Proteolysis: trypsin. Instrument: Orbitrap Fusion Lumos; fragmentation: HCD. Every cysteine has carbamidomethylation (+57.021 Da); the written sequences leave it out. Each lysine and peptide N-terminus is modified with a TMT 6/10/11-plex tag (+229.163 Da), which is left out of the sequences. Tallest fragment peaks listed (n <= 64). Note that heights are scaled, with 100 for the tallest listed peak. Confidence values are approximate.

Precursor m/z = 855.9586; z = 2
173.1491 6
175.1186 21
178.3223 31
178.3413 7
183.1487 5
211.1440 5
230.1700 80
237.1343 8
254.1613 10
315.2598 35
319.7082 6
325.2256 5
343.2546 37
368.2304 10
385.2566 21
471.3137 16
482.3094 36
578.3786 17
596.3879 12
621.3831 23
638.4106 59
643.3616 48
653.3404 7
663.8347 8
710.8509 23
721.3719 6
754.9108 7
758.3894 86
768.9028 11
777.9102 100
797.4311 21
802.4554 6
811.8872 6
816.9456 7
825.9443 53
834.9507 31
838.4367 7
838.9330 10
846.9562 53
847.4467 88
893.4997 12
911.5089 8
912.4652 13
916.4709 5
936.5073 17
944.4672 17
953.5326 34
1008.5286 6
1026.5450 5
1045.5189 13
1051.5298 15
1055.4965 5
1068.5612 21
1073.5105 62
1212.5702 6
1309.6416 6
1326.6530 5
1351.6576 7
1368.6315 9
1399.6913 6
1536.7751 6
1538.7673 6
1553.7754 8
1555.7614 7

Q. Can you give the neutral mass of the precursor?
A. (m/z − 1.00728) × 2 = 1709.903 Da.

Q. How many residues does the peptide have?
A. It has 12 residues.

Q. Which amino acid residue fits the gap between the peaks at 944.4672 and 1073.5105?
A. The distance between the peaks is 129.0433, which fits the residue mass of glutamate (E), 129.0426.

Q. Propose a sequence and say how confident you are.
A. IQGDDWEPRPLR (very high, 99%)

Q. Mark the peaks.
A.
175.12  y1
183.15  internal PL-CO
211.14  internal PL
230.17  intact tag
254.16  internal PR
315.26  a1
343.25  b1
368.23  y3-NH3
385.26  y3
471.31  b2
621.38  y5-NH3
638.41  y5
643.36  b4
663.83  b9²⁺
758.39  b5
768.90  b11²⁺
846.96  precursor-H2O²⁺
847.45  precursor-NH3²⁺
916.47  a6
936.51  y7-NH3
944.47  b6
953.53  y7
1045.52  a7
1051.53  y8-NH3
1055.50  b7-H2O
1068.56  y8
1073.51  b7
1309.64  b9-NH3
1326.65  b9

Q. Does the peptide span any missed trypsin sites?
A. Zero missed sites.

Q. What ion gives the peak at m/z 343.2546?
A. The peak at m/z 343.2546 is the ion b1, which here means the first residue (I), charge 1+.

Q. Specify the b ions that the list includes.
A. b1, b2, b4, b5, b6, b7, b9 and b11.